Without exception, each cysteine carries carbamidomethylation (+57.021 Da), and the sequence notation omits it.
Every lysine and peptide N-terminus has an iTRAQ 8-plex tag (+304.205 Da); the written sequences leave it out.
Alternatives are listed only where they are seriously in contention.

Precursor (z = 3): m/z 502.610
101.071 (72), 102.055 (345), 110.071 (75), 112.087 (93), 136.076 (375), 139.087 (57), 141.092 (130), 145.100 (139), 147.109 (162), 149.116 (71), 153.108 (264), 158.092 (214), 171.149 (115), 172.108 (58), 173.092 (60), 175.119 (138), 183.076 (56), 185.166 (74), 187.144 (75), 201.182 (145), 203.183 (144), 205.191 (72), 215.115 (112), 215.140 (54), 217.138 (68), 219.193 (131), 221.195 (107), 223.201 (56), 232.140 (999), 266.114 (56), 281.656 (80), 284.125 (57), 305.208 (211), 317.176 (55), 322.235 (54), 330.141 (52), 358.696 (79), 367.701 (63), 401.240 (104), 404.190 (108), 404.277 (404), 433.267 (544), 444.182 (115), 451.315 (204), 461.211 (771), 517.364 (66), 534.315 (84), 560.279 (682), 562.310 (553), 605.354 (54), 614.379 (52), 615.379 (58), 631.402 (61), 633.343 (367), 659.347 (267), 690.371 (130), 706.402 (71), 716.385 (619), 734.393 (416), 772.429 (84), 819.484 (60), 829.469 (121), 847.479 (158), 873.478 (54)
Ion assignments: 101.071 [Imm-Q], 102.055 [Imm-E], 112.087 [Imm-R-NH3], 158.092 [y_1-NH3], 173.092 [internal AT], 175.119 [y_1], 187.144 [internal TL-CO], 215.115 [y_2-NH3], 215.140 [internal TL], 232.140 [y_2], 330.141 [y_3-NH3], 404.190 [y_4], 433.267 [b_1], 444.182 [y_5-NH3], 461.211 [y_5], 534.315 [a_2], 560.279 [y_6], 562.310 [b_2], 605.354 [a_3], 633.343 [b_3], 659.347 [y_7], 706.402 [a_4], 716.385 [b_4-H2O], 734.393 [b_4], 772.429 [y_8], 819.484 [a_5], 829.469 [b_5-H2O], 847.479 [b_5], 873.478 [y_9]
Likeliest peptide: QEATLVVGGDGR (confidence 0.99)
Monoisotopic mass: 1504.8152 Da; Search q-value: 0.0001; Precursor neutral mass: 1504.808 Da; Order not fixed by the main ion series: G9-D10

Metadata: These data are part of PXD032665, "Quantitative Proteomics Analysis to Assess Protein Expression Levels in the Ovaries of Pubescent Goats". The sample derives from Capra hircus. Recorded for this sample: strain: Anhui white goat; material: ovary; itraq mix: prepubertal and pubertal ovaries. The sample was digested using trypsin. For these measurements the instrument was Q Exactive HF.